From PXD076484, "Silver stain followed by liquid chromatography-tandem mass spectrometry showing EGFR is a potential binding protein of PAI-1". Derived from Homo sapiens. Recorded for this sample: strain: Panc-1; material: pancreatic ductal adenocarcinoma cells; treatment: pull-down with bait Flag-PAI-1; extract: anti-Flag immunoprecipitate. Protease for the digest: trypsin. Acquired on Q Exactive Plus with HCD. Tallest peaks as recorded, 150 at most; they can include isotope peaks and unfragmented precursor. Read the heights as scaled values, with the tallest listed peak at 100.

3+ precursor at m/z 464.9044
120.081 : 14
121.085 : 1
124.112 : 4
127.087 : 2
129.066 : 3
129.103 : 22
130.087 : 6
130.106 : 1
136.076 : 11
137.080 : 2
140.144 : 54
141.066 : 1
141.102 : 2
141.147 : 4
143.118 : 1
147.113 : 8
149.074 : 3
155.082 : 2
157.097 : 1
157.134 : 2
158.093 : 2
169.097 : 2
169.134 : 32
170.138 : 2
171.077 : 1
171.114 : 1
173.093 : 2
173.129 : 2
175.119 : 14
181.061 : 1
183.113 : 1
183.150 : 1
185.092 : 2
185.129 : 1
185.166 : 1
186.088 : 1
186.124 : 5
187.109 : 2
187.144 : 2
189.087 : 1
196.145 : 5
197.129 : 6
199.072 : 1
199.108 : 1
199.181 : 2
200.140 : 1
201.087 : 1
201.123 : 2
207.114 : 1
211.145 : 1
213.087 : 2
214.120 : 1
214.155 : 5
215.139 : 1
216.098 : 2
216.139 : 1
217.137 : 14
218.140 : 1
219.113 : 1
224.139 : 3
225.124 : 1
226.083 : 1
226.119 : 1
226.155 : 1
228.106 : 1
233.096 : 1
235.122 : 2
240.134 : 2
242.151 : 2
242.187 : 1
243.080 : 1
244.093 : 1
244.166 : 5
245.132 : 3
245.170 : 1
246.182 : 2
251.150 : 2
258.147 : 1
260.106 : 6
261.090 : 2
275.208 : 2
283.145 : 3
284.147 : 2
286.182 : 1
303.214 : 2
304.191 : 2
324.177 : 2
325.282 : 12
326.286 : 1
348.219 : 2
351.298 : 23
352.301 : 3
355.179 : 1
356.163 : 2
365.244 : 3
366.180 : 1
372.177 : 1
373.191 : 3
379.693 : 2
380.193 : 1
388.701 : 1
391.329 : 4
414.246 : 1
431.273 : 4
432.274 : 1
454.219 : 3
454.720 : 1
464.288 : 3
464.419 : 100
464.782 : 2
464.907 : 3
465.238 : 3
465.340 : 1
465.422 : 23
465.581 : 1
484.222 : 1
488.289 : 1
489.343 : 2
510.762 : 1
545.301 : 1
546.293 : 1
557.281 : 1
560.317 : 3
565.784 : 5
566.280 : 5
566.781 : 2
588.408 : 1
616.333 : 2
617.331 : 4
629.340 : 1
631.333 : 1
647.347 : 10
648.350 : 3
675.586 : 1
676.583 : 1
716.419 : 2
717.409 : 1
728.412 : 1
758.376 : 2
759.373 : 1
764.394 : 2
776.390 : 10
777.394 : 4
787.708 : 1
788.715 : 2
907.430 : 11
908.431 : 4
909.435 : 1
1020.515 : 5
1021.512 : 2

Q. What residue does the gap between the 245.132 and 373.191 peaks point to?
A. The spacing comes out at 128.059. That corresponds to glutamine (Q), residue mass 128.059.

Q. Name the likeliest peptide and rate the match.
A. LMQLMESEQKR
Match probability: 0.99

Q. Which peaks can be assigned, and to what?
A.
158.093 → y1-NH3
175.119 → y1
216.139 → y3²⁺
217.137 → a2
218.140 → a2 13C
245.132 → b2
303.214 → y2
324.177 → y5²⁺
355.179 → b3-H2O
356.163 → b3-NH3
373.191 → b3
379.693 → y6-H2O²⁺
380.193 → y6-H2O²⁺ 13C
388.701 → y6²⁺
414.246 → y3-NH3
431.273 → y3
432.274 → y3 13C
454.219 → y7²⁺
454.720 → y7²⁺ 13C
464.907 → p³⁺
465.238 → p³⁺ 13C
510.762 → y8²⁺
560.317 → y4
565.784 → y9-H2O²⁺
566.280 → y9-NH3²⁺
566.781 → y9-NH3²⁺ 13C
629.340 → y5-H2O
647.347 → y5
648.350 → y5 13C
758.376 → y6-H2O
759.373 → y6-H2O 13C
776.390 → y6
777.394 → y6 13C
907.430 → y7
908.431 → y7 13C
909.435 → y7 13C2
1020.515 → y8
1021.512 → y8 13C

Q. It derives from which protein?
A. Kinectin (KTN1, Q86UP2), residues 550 to 560.

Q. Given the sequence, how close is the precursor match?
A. Error in ppm: +0.9 (calculated m/z 464.9040).

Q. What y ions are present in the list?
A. y1, y2, y3, y4, y5, y6, y7 and y8.

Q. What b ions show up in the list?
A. b2 and b3.